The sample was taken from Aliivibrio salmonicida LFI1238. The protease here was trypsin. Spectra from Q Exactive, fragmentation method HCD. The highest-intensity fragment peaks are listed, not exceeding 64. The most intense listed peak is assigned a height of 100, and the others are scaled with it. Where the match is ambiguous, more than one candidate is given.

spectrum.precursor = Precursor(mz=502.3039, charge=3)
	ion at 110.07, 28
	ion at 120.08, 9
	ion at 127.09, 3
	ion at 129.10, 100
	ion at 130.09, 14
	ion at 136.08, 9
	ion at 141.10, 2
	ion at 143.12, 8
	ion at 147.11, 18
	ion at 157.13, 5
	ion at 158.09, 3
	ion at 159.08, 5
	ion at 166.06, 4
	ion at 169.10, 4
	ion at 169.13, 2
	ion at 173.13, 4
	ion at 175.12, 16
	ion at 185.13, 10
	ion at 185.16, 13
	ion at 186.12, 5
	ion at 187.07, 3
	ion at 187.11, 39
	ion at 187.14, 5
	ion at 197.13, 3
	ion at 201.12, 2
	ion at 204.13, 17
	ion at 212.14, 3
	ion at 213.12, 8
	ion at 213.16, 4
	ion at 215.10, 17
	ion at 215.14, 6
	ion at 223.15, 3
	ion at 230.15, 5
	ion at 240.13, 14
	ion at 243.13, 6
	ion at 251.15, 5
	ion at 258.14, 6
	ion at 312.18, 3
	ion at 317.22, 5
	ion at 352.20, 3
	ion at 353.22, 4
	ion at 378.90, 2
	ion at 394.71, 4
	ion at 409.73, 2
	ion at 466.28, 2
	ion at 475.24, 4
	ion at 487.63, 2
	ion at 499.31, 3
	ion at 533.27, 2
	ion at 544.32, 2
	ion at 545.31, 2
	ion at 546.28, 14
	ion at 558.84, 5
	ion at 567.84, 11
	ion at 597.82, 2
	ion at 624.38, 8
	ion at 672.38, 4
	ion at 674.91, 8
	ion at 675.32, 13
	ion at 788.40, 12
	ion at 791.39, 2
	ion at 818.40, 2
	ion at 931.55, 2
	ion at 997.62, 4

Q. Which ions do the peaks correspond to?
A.
H immonium: 110.07
a1: 129.10
y1-NH3: 130.09
y1: 147.11
internal VI-CO: 185.16
y2-H2O: 186.12
y2-NH3: 187.11
internal TI-CO: 187.14
internal TI-H2O: 197.13
y2: 204.13
internal VI: 213.16
internal TI: 215.14
internal IH-CO: 223.15
a2: 230.15
b2-H2O: 240.13
internal IH: 251.15
b2: 258.14
y3: 317.22
internal TIH: 352.20
b3-H2O: 353.22
y11^3: 378.90
b7-H2O^2: 409.73
y10^2: 499.31
b10^2: 545.31
y11-H2O^2: 558.84
y11^2: 567.84
y12^2: 624.38
y13^2: 674.91
y10: 997.62

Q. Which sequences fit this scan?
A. [+57.0215]-VTIHTARPGVVIGK
Conf.: highly likely